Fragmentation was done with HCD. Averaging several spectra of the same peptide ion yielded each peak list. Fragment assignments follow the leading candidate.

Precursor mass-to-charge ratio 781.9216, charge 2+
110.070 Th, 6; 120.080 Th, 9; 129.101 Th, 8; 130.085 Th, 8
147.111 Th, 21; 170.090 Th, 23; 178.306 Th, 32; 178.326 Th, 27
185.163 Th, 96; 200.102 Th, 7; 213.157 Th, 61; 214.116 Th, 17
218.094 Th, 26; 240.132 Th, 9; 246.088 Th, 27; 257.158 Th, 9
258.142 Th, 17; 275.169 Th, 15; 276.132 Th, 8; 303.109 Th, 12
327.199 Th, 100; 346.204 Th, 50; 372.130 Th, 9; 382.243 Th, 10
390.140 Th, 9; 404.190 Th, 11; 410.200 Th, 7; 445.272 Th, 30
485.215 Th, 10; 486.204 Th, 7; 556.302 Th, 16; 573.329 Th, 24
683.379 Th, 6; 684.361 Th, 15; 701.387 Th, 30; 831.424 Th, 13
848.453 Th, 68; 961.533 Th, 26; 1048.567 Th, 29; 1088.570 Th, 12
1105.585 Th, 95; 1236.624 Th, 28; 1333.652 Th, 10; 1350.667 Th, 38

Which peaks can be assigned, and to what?
y1 = 147.111, y2 = 275.169, y3 = 346.204, y4 = 445.272, y5 = 573.329, y6 = 701.387, y7 = 848.453, y8 = 961.533, y9 = 1048.567, y10 = 1105.585, y11 = 1236.624, y12 = 1350.667, b2 = 213.157, b3 = 327.199, y1-H2O = 129.101, y1-NH3 = 130.085, y2-H2O = 257.158, y2-NH3 = 258.142, y5-NH3 = 556.302, y6-NH3 = 684.361, y7-NH3 = 831.424, y10-NH3 = 1088.570, y12-NH3 = 1333.652, a2 = 185.163, int(AQ) = 200.102, int(VN) = 214.116, int(NM-CO) = 218.094, int(NM) = 246.088, int(FQ) = 276.132, int(NMG) = 303.109, int(NMGS) = 390.140, int(FQQ) = 404.190, immonium F = 120.080

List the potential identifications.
{"IVNMGSLFQQVAQK": "99%"}